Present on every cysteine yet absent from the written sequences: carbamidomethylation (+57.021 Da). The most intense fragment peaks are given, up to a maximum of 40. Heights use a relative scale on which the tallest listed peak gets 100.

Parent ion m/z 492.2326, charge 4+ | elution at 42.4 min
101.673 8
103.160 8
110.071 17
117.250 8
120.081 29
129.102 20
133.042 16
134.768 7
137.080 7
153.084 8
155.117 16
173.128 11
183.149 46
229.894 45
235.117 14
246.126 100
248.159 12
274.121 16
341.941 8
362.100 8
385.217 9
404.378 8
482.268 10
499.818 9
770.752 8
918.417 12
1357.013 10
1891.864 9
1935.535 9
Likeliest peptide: CLPIESNPHSFDSPHTK 90%
Modifications: only the fixed ones
Chemical formula: C85H128N24O28S
Calculated monoisotopic mass: 1964.9051 Da
Mass error: -1.9 ppm
Intensity explained: 50%
Protein match: Activating signal cointegrator 1 complex subunit 3 (ASCC3, Q8N3C0)
Protein positions: 1874-1890
Order taken from the database: C1-L2, P3-S13, T16-K17
Fragment ions:
101.673 8 ?
103.160 8 ?
110.071 17 immonium H
117.250 8 ?
120.081 29 immonium F
129.102 20 y1-H2O
133.042 16 a1
134.768 7 ?
137.080 7 ?
153.084 8 ?
155.117 16 ?
173.128 11 ?
183.149 46 ?
229.894 45 ?
235.117 14 int. PH
246.126 100 a2
248.159 12 y2
274.121 16 b2
341.941 8 ?
362.100 8 ?
385.217 9 y3
404.378 8 ?
482.268 10 y4
499.818 9 ?
770.752 8 ?
918.417 12 ?
1357.013 10 ?
1891.864 9 ?
1935.535 9 ?

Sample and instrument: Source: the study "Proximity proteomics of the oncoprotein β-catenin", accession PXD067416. Sample source (organism): Homo sapiens. Recorded for this sample: strain: HEK293T; material: cells, streptavidin pull-down of biotinylated proteins; treatment: biotin; dose: 500 µM biotin; time: 0.5 h biotin labelling; medium: DMEM with 10% fetal bovine serum. The protein sample was treated with trypsin for digestion. Fragmentation by HCD; spectra measured on LTQ Orbitrap Velos.